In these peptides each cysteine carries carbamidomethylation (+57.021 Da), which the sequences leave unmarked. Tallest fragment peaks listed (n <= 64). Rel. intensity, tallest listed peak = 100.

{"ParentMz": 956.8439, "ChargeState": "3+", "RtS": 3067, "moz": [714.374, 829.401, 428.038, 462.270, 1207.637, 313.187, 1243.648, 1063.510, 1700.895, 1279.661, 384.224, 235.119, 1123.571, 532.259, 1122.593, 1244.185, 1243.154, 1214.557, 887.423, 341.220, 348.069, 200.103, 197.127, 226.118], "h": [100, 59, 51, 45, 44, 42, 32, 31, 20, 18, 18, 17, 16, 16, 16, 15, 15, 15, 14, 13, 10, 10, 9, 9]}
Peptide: ALQAAGLEVTAIRDVTPVPHN(+0.98)GCRPPK
Est. probability: 90%
Also possible: none in contention
Calculated mass: 2867.5076 Da | Precursor mass error: +0.8 ppm | Backbone bonds with an ion: 8 of 26 | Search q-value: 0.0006
Peak assignments: y3 +PPK 341.22, y6 +GCR 714.37, y7 +N(+0.98) 829.40, y9 +PH 1063.51, y9²⁺ 532.26, y20²⁺ 1122.59, y22²⁺ +GL 1207.64, y23²⁺ +A 1243.15, b3 +ALQ 313.19, b4 +A 384.22, PV internal 197.13, QA internal 200.10, PH internal 235.12, y23²⁺ isotope 1243.65

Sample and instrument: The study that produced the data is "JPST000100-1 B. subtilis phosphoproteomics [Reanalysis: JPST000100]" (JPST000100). The sample originates from Bacillus subtilis. Sample conditions: extract: phosphopeptide enrichment. Enzyme: trypsin. Acquired on TripleTOF 5600.